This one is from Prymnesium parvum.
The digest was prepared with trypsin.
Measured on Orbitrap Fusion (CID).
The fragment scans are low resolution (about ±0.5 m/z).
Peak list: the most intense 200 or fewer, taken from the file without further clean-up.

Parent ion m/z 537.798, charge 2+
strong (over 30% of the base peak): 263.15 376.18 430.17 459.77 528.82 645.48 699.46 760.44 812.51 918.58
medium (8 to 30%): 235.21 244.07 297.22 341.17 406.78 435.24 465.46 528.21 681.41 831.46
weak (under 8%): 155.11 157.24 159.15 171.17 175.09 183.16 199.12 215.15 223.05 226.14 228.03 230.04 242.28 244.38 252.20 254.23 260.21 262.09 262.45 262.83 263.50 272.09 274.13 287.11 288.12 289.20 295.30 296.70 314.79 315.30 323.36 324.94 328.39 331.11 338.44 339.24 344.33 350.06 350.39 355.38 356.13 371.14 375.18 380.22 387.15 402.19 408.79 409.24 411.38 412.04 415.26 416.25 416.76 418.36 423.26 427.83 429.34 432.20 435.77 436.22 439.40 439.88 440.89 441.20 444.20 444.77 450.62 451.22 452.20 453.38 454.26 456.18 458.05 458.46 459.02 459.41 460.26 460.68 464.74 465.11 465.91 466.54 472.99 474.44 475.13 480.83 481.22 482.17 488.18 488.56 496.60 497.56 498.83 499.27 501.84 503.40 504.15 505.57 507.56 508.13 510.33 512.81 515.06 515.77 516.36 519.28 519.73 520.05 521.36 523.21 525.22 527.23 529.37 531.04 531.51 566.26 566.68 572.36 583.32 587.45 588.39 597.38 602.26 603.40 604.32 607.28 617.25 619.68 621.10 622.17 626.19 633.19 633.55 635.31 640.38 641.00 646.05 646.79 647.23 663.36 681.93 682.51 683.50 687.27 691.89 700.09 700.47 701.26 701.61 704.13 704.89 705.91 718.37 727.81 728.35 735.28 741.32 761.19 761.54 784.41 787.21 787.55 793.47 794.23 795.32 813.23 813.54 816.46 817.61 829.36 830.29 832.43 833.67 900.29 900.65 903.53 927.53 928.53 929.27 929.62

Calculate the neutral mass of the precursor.
With 1.00728 as the proton mass, (m/z − 1.00728) × 2 = 1073.581 Da.

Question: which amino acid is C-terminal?
The residue is arginine (R).

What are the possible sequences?
GVSADPIFLR
ID confidence: 99%

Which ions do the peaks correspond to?
y1 175.09, b3-H2O 226.14, b3 244.07, y2 288.12, b4-H2O 297.22, b5 430.17, y3 435.24, y8^2 459.77, precursor-H2O^2 528.82, b7 640.38, y5 645.48, y6 760.44, y7 831.46, y7 isotope 832.43, y8 918.58

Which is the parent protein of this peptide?
Dynamin GTPase (AB1Y20_020098, A0AB34JTP5), residues 274 to 283.

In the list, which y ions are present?
y1, y2, y3, y5, y6, y7 and y8.